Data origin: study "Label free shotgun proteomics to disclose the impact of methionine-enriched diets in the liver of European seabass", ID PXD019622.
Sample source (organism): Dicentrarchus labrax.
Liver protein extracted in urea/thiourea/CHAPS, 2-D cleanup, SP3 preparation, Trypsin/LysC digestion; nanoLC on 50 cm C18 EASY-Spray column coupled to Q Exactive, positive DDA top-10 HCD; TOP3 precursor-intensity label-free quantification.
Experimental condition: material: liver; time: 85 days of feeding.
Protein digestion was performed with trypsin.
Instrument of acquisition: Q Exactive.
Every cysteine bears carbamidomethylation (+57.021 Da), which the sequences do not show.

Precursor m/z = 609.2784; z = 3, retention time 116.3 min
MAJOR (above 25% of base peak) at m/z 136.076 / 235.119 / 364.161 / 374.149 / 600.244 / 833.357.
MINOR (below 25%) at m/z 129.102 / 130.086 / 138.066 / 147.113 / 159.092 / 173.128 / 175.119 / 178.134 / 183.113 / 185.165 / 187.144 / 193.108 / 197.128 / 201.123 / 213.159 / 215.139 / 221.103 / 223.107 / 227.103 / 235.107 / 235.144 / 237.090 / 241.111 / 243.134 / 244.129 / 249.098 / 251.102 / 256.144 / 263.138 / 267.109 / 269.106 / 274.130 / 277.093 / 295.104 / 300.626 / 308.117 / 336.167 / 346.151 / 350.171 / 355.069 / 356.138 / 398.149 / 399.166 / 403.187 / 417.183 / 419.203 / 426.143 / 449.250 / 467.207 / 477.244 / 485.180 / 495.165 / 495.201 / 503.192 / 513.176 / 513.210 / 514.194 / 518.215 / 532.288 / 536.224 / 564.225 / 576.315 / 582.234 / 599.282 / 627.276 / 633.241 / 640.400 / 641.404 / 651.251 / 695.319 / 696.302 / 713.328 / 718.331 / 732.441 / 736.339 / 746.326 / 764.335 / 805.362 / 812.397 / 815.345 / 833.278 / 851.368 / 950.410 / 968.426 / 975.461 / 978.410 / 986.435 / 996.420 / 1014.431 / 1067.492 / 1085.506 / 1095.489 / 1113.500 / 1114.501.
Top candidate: HPWDDISYVLPEHMS
ID confidence: high, 99%
Also possible: none
Monoisotopic mass: 1824.8141 Da
Mass error: -0.4 ppm
Matched intensity: 80%
Specificity: one end was not made by the enzyme
Explained peaks: 237.090 is y2 | 374.149 is y3 | 503.192 is y4 | 600.244 is y5 | 300.626 is y5++ | 713.328 is y6 | 812.397 is y7 | 975.461 is y8 | 235.119 is b2 | 536.224 is b4 | 651.251 is b5 | 764.335 is b6 | 851.368 is b7 | 1014.431 is b8 | 1113.500 is b9 | 356.138 is y3-H2O | 485.180 is y4-H2O | 582.234 is y5-H2O | 695.319 is y6-H2O | 403.187 is b3-H2O | 518.215 is b4-H2O | 633.241 is b5-H2O | 746.326 is b6-H2O | 833.357 is b7-H2O | 417.183 is b7-H2O++ | 996.420 is b8-H2O | 1095.489 is b9-H2O | 736.339 is a6 | 986.435 is a8 | 1085.506 is a9 | 173.128 is internal IS-CO | 183.113 is internal IS-H2O | 185.165 is internal VL-CO | 201.123 is internal IS | 213.159 is internal VL | 223.107 is internal SY-CO | 227.103 is internal PE | 235.144 is internal YV-CO | 241.111 is internal HM-CO | 249.098 is internal EH-H2O | 251.102 is internal SY | 263.138 is internal YV | 267.109 is internal EH | 269.106 is internal HM | 346.151 is internal PEH-H2O | 350.171 is internal SYV | 364.161 is internal PEH | 398.149 is internal EHM | 399.166 is internal PWD | 477.244 is internal LPEH | 495.201 is internal PEHM | 514.194 is internal PWDD | 627.276 is internal PWDDI | 136.076 is imm Y | 159.092 is imm W | 1114.501 is b9 13C